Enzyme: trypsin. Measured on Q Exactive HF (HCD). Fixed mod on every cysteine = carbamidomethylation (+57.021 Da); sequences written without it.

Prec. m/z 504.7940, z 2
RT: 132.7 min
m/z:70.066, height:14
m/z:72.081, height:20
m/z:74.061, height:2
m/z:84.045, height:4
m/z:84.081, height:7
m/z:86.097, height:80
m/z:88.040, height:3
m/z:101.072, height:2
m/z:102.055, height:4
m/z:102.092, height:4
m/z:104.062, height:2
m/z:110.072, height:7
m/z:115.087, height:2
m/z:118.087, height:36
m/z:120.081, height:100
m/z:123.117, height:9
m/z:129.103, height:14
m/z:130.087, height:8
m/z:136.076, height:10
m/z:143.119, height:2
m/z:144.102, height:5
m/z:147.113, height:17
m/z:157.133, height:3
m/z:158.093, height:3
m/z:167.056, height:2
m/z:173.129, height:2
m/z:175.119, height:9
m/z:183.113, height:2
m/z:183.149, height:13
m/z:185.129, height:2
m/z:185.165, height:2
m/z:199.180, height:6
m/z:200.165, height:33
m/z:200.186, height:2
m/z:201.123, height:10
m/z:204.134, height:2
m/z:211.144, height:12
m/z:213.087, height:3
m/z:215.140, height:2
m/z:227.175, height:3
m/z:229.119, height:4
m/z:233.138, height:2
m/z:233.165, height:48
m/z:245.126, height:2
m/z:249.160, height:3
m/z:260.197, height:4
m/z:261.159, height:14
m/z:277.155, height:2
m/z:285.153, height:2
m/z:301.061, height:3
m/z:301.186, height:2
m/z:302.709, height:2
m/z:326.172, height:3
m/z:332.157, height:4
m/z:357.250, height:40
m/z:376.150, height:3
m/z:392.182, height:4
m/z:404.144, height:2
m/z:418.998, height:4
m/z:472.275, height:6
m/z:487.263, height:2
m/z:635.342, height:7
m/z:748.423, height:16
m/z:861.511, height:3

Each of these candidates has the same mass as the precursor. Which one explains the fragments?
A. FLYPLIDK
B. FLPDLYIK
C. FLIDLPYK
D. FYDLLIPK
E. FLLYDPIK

FLLYDPIK, labeled E. b and y ion matches: 4 for A, 5 for B, 5 for C, 3 for D and 8 for E.

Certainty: confident
Annotation: 147.11 = y1 | 260.20 = y2 | 357.25 = y3 | 472.28 = y4 | 635.34 = y5 | 748.42 = y6 | 861.51 = y7 | 261.16 = b2 | 129.10 = y1-H2O | 130.09 = y1-NH3 | 233.17 = a2 | 183.15 = int. PI-CO | 199.18 = int. LL-CO | 211.14 = int. PI | 213.09 = int. DP | 227.18 = int. LL | 249.16 = int. LY-CO | 277.16 = int. LY | 326.17 = int. DPI | 376.15 = int. YDP | 392.18 = int. LYD | 70.07 = immonium P | 84.08 = immonium K-NH3 | 86.10 = immonium L/I | 88.04 = immonium D | 120.08 = immonium F | 136.08 = immonium Y | 200.19 = int. LL-CO isotope